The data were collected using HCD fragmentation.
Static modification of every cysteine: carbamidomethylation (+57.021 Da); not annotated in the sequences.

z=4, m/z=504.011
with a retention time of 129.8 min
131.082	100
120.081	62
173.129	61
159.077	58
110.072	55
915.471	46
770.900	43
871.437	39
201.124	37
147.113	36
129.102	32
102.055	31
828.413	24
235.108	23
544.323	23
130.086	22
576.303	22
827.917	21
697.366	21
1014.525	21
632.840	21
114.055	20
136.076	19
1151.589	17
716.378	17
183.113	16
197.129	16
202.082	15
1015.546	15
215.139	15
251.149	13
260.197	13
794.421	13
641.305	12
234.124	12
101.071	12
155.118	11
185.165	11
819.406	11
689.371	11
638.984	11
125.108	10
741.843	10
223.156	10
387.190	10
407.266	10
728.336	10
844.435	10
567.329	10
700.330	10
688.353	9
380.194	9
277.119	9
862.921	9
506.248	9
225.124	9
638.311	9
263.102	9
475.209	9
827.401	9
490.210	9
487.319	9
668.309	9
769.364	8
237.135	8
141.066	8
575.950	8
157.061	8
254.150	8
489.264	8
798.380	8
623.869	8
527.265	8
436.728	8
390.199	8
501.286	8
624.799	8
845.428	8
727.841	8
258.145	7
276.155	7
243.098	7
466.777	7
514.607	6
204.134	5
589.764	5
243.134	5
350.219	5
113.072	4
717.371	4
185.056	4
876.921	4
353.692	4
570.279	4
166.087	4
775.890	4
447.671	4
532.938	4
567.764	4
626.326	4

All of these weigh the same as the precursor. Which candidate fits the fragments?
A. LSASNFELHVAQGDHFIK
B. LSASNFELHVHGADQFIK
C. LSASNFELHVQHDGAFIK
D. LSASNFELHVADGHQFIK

Final answer: A, LSASNFELHVAQGDHFIK.

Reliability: 0.99
Peak assignments: 131.08 [SA-CO internal], 120.08 [immonium F], 173.13 [a2], 159.08 [SA internal], 110.07 [immonium H], 915.47 [y8], 770.90 [y13++], 871.44 [y15++], 201.12 [b2], 147.11 [y1], 129.10 [y1-H2O], 102.06 [immonium E], 828.41 [y14++ iso1], 544.32 [y4], 130.09 [y1-NH3], 576.30 [y10++], 827.92 [y14++], 697.37 [y12++], 1014.53 [y9], 632.84 [y11++], 1151.59 [y10], 716.38 [y6], 183.11 [b2-H2O], 202.08 [SN internal], 215.14 [EL-CO internal], 251.15 [LH internal], 260.20 [y2], 101.07 [immonium Q], 819.41 [y14-NH3++], 223.16 [LH-CO internal], 407.27 [y3], 844.44 [y7], 688.35 [y12-H2O++], 380.19 [ELH internal], 277.12 [FE internal], 862.92 [y15-NH3++], 225.12 [EL-H2O internal], 827.40 [y7-NH3], 237.14 [HV internal], 141.07 [SA-H2O internal], 254.15 [b3-H2O], 527.27 [FELH internal], 390.20 [FEL internal], 204.13 [y3++], 243.13 [EL internal], 350.22 [LHV internal]